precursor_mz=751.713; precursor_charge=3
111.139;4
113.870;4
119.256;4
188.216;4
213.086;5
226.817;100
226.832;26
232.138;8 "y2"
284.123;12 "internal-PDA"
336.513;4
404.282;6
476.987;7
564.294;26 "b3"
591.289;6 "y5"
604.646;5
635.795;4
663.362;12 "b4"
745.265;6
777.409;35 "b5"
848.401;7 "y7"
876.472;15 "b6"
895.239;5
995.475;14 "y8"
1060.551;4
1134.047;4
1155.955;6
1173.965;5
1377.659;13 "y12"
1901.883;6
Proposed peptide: (+304.21)-GSDVNVPDAVFAWMLDGR - probable
Modifications: a TMTpro tag on the N-terminus
Chemical formula: C94[13C]7H154N24[15N]2O30S
Explained intensity: 42%
Cleavages seen: 8 of 17
Observed mass: 2252.117 Da
Order not fixed by the main ion series: G1-D3, P7-V10, A12-W13, M14-D16, G17-R18

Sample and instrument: Cleaved with trypsin. Mass spectrometer: Orbitrap Fusion Lumos.